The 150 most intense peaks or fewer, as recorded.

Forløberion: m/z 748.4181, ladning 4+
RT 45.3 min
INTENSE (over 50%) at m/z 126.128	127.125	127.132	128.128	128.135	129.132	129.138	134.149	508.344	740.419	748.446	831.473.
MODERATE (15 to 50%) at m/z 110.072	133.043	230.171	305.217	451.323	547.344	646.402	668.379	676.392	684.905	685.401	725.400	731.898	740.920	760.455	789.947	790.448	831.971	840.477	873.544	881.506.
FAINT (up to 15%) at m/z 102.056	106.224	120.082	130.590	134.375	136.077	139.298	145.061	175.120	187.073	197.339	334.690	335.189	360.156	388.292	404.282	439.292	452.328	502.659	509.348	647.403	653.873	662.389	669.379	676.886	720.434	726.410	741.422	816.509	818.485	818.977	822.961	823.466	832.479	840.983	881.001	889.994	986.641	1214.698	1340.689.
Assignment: [+304.2071]-ELVNLINNHQVTVISGETGC[+57.0215]GK[+304.2071]
Estimated probability: 99%
Modified residues: a TMTpro tag on the N-terminus, carbamidomethylation on C20 and a TMTpro tag on K22
Chemical formula: C116[13C]14H218N32[15N]4O41S
Monoisotopic mass: 2989.6152 Da
Precursor mass error: +9.4 ppm
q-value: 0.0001
Protein match: ATP-dependent DNA/RNA helicase DHX36 (Dhx36, Q8VHK9)
Measured neutral mass: 2989.643 Da
Order not fixed by the main ion series: E1-L2, I14-T18
Interpreted peaks:
- y1, 451.323
- y2, 508.344
- y3, 668.379
- y3++, 334.690
- y4, 725.400
- b2, 547.344
- b3, 646.402
- b4, 760.455
- b5, 873.544
- b6, 986.641
- b8, 1214.698
- b9++, 676.392
- b10++, 740.419
- b11++, 789.947
- b12++, 840.477
- b13++, 889.994
- b10-NH3++, 731.898
- b12-H2O++, 831.473
- b13-H2O++, 881.001
- b13-NH3++, 881.506
- int SG, 145.061
- int GE, 187.073
- imm. E, 102.056
- imm. H, 110.072
- imm. C(cam), 133.043
- cleaved tag, 305.217
- tag reporter, 126.128
- tag reporter, 127.125
- tag reporter, 127.132
- tag reporter, 128.128
- tag reporter, 128.135
- tag reporter, 129.132
- tag reporter, 129.138
- tag reporter, 134.149
- y3++ iso1, 335.189
- y1 iso1, 452.328
- y2 iso1, 509.348
- b3 iso1, 647.403
- y3 iso1, 669.379
- b10++ iso1, 740.920
- b10++ iso2, 741.422
- b11++ iso1, 790.448
- b12-H2O++ iso1, 831.971
- b12-H2O++ iso2, 832.479
- b12++ iso1, 840.983

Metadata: Sample species: Mus musculus. Sample details: material: medial prefrontal cortex. Digest: trypsin. These spectra were measured on Orbitrap Fusion Lumos.